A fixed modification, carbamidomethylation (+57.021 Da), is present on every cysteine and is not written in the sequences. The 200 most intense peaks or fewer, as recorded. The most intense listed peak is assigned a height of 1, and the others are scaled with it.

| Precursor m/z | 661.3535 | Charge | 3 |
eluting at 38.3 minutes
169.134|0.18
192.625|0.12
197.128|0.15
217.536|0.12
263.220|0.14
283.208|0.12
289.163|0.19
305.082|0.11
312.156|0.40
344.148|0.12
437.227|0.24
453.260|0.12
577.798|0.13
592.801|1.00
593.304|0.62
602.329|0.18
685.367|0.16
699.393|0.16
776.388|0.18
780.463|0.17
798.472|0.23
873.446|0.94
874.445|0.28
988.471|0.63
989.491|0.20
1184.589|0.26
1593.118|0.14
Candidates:
  LEETILVPVDPSSVVDNR: probable
Mods: none | Molecular formula: C86H144N22O31 | Theoretical neutral mass: 1981.0368 Da | Precursor mass error: +0.9 ppm | Explained intensity: 80% | Backbone bonds with an ion: 7 of 17 | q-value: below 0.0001 | Taxon: Ferrimicrobium acidiphilum
Peak annotations: y(11)++ 592.801 | y(8) 873.446 | y(9) 988.471 | y(11)++ isotope 593.304 | internal PVD 312.156 | y(8) isotope 874.445 | y(11) 1184.589 | y(8)++ 437.227 | b(7) 798.472 | y(2) 289.163 | y(5) 602.329 | y(7) 776.388 | internal VP-CO 169.134 | b(7)-H2O 780.463 | b(6) 699.393 | internal VP 197.128

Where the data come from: Sample organism: Ferrimicrobium acidiphilum DSM 19497. The sample: strain: DSM 19497; material: cells. The peptides come from proteins digested with trypsin. The instrument was Orbitrap Fusion, and the fragmentation method was HCD.